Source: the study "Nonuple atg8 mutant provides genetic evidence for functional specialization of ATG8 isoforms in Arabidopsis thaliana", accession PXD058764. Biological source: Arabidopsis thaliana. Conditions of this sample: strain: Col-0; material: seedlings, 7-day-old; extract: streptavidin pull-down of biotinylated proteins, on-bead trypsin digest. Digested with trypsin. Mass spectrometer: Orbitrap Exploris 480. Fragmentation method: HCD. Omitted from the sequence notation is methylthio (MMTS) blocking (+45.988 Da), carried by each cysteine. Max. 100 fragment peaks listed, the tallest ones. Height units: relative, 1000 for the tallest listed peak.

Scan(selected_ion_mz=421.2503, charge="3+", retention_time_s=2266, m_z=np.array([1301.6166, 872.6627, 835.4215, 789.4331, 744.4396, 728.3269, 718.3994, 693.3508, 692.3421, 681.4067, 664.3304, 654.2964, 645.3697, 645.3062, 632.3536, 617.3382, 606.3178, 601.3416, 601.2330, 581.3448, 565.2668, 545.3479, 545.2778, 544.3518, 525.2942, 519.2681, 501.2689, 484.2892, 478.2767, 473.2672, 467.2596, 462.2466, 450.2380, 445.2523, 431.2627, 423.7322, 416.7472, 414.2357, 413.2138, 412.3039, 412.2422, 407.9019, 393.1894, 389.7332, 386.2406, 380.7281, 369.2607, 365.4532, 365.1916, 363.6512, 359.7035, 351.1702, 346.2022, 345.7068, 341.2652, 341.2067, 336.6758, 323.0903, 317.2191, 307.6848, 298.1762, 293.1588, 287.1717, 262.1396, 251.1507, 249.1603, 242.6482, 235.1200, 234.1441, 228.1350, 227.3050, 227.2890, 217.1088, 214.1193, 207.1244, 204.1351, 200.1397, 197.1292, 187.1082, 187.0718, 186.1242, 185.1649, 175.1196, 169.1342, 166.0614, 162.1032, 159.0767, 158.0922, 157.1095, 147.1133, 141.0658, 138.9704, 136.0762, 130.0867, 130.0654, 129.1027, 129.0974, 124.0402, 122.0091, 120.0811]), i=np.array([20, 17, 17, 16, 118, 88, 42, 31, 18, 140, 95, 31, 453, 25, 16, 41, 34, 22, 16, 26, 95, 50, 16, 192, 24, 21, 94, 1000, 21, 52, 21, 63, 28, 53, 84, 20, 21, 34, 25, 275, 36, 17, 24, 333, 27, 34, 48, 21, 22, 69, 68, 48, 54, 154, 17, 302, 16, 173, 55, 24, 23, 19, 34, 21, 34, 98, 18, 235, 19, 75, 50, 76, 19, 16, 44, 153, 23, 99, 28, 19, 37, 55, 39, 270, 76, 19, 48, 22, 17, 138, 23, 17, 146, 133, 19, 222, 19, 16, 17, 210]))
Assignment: VIRDPHLNIGK
Certainty: very high
Close rivals: -
Formula: C56H96N18O15; Precursor mass error: -0.9 ppm; Cleavages seen: 9 of 10; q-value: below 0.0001; Observed mass: 1260.729 Da; Order not fixed by the main ion series: V1-I2
Peaks accounted for: 129.1027 (y1-H2O); 130.0867 (y1-NH3); 147.1133 (y1); 185.1649 (a2); 186.1242 (y2-H2O); 187.1082 (y2-NH3); 204.1351 (y2); 242.6482 (b4^2); 317.2191 (y3); 341.2067 (y6^2); 341.2652 (a3); 359.7035 (b6^2); 365.1916 (int HLN); 369.2607 (b3); 389.7332 (y7^2); 414.2357 (y4-NH3); 431.2627 (y4); 462.2466 (int PHLN); 467.2596 (b4-NH3); 473.2672 (b8^2); 478.2767 (int HLNI); 484.2892 (b4); 525.2942 (y9^2); 544.3518 (y5); 581.3448 (b5); 632.3536 (int PHLNIG); 681.4067 (y6); 718.3994 (b6)